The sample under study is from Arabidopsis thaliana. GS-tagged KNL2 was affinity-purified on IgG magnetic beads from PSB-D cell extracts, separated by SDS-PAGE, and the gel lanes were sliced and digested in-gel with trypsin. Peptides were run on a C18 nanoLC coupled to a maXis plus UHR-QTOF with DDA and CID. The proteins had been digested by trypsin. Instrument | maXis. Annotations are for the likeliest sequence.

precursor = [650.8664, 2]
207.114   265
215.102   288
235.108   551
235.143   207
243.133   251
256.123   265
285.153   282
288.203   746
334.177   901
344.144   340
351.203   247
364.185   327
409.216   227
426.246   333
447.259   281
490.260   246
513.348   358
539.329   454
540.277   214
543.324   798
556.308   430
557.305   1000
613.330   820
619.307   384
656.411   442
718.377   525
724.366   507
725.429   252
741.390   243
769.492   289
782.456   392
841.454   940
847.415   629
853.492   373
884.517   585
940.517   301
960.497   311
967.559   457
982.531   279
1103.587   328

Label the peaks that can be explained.
ion	m/z
y6	556.308
y7 +G	613.330
y8 +Q	741.390
y10 +LI	967.559
b2 +SF	235.108
b3 +V	334.177
b4 +L	447.259
y8-NH3	724.366
a2	207.114

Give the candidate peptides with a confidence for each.
SFVLIQGPPGTGK
Confidence: 99%
Probable second peptide in the scan: IASM[Oxidation]DIIPASLR/2 at m/z 651.86, with y2 288.203, y5 543.324, y6 656.411, y7 769.492, y8 884.517